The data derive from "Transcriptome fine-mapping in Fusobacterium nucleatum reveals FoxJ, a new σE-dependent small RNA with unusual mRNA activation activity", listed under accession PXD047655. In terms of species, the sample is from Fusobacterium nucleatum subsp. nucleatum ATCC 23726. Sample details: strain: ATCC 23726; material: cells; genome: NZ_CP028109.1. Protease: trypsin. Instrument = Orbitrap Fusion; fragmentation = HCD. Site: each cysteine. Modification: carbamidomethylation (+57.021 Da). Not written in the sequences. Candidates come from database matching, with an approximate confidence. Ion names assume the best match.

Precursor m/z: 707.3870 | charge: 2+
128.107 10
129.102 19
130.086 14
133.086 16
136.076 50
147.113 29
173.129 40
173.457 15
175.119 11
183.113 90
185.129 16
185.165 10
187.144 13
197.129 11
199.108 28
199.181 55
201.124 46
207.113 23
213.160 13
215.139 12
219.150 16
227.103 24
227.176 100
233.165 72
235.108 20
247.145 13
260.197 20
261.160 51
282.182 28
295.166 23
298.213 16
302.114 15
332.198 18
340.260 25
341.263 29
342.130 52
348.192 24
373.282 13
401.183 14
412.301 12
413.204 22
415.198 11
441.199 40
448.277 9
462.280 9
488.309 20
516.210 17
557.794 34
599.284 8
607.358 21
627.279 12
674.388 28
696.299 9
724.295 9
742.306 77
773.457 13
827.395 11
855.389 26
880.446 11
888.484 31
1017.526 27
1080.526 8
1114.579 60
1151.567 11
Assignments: b2-18 183.113; internal PEDVWD 742.306; y9 1114.579; internal PED 342.130; b2 201.124; a2 173.129; internal VPED 441.199; y9(2+) 557.794; y7 888.484; y1 147.113; b3-18 282.182; y5 674.388; y8 1017.526; y2 260.197; y4 488.309; y1-18 129.102; internal DVWD 516.210; internal DVW 401.183; y1-17 130.086; y3 373.282; y6 773.457; internal PEDVW 627.279; internal WDI 415.198
Assignment: VTVPEDVWDIIK, probability 0.99
Formula: C66H104N14O20; Precursor error: +3.1 ppm; Intensity explained: 45%; Organism: Fusobacterium nucleatum; Neutral mass: 1412.759 Da